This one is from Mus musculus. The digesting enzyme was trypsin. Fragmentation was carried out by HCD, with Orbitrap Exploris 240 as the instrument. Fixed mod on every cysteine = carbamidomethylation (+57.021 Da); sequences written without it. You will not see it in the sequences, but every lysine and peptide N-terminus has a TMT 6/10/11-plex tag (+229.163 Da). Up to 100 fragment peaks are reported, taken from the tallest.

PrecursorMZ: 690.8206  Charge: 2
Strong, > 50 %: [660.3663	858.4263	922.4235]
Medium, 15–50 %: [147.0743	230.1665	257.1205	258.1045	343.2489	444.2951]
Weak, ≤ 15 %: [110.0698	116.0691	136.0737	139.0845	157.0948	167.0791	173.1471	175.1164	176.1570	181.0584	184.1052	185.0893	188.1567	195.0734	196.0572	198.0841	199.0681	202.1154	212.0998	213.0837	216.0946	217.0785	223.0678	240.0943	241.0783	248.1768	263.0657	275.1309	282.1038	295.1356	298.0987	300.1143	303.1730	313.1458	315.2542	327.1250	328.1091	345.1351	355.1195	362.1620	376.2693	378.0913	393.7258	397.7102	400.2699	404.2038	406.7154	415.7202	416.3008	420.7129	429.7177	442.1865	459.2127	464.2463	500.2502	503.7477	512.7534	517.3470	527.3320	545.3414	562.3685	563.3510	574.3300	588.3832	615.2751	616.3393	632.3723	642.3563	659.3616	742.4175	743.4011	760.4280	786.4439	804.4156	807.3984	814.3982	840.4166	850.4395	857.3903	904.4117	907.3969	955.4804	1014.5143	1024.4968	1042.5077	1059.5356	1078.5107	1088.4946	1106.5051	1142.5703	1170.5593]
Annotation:
- y1, 147.0743
- y2, 275.1309
- y3, 362.1620
- y4, 459.2127
- b1, 343.2489
- b2, 444.2951
- b3, 545.3414
- b4, 660.3663
- b5, 807.3984
- b6, 922.4235
- b8, 1106.5051
- y2-H2O, 257.1205
- y2-NH3, 258.1045
- y3-NH3, 345.1351
- y4-NH3, 442.1865
- b3-H2O, 527.3320
- b4-H2O, 642.3563
- b5-CH4SO, 743.4011
- b6-CH4SO, 858.4263
- b6-H2O, 904.4117
- b7-CH4SO, 955.4804
- b8-CH4SO, 1042.5077
- b8-H2O, 1088.4946
- b9-CH4SO, 1170.5593
- a1, 315.2542
- a2, 416.3008
- a3, 517.3470
- a4, 632.3723
- a8, 1078.5107
- internal DPS-H2O, 282.1038
- internal PSQ-H2O, 295.1356
- internal DPS, 300.1143
- internal PSQ, 313.1458
- internal DM(ox)D, 378.0913
- cleaved tag, 230.1665
Proposed peptide: LTTDM(ox)DPSQQ [very strong, 99%]
Formula: C53[13C]4H94N13[15N]O23S
Share of listed intensity explained: 67%
Bonds covered: 9 of 9
Source protein: Intersectin-1 (Itsn1, Q9Z0R4)
Residues: 1204-1213
Precursor neutral mass: 1379.627 Da
Order not shown by the fragments: none